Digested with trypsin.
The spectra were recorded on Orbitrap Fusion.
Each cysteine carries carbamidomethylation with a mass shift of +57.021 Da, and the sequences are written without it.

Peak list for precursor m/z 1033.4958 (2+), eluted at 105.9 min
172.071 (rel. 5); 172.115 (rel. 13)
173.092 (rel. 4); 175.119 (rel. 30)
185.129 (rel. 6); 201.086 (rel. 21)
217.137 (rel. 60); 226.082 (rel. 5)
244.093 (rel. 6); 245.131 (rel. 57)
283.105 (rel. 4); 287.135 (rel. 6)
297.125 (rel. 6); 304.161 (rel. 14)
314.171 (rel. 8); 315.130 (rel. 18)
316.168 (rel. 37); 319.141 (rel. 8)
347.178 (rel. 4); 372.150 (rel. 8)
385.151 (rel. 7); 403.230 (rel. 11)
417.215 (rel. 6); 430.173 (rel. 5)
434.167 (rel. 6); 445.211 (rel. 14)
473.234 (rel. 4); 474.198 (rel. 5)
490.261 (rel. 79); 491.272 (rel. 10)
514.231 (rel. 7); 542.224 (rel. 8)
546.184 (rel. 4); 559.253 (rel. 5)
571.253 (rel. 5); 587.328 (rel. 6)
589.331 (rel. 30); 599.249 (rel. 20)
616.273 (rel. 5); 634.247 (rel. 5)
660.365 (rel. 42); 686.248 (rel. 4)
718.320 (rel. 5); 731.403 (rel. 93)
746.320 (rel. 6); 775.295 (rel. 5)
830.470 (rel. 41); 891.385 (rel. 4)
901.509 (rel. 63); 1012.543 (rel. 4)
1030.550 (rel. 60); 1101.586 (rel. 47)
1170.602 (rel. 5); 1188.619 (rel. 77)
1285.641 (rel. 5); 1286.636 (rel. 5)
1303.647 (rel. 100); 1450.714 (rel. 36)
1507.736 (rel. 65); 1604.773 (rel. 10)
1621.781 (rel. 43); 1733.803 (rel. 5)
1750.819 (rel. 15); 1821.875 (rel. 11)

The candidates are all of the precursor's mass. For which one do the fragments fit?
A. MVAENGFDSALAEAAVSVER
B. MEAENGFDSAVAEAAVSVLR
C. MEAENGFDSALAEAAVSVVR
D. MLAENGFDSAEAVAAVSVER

It is D, MLAENGFDSAEAVAAVSVER. Matched b and y ions per candidate: 7 for A, 1 for B, 3 for C and 22 for D.

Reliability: 99%
Peak annotations:
y_1: 175.119
y_2: 304.161
y_3: 403.230
y_4: 490.261
y_5: 589.331
y_6: 660.365
y_7: 731.403
y_8: 830.470
y_9: 901.509
y_10: 1030.550
y_11: 1101.586
y_12: 1188.619
y_13: 1303.647
y_14: 1450.714
y_15: 1507.736
y_16: 1621.781
y_17: 1750.819
b_2: 245.131
b_3: 316.168
b_4: 445.211
b_5: 559.253
b_6: 616.273
y_2-NH3: 287.135
y_4-NH3: 473.234
y_10-H2O: 1012.543
y_12-H2O: 1170.602
y_13-H2O: 1285.641
y_17-NH3: 1733.803
b_5-NH3: 542.224
b_6-NH3: 599.249
b_7-NH3: 746.320
a_2: 217.137
a_4: 417.215
internal NG: 172.071
internal AE-CO: 173.092
internal LA: 185.129
internal AE: 201.086
internal EN-H2O: 226.082
internal EN: 244.093
internal LAE: 314.171
internal AEN: 315.130
internal NGF: 319.141
internal AENG: 372.150
internal NGFD: 434.167
y_13-H2O isotope: 1286.636